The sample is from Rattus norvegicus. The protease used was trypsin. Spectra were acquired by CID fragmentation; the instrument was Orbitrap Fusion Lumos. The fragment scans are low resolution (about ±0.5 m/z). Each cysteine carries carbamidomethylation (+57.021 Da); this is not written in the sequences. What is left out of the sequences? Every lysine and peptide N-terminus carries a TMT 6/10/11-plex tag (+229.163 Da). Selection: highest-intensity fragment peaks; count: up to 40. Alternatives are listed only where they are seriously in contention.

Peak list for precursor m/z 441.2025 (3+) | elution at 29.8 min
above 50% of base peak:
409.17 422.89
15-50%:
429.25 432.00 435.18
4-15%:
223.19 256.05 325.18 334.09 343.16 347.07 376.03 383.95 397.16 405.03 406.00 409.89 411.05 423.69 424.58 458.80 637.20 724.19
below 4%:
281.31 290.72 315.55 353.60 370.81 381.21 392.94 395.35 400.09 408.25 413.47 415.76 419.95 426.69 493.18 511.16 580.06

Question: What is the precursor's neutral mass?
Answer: 1320.586 Da = 3 × (m/z − 1.00728).

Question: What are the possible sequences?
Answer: HGSSSGSSSHY
How sure: 99%

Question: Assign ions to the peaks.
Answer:
b5²⁺ 343.16
y8-H2O²⁺ 397.16
prec-H2O³⁺ 435.18
b8²⁺ 458.80
b3 511.16
y6 637.20
y7 724.19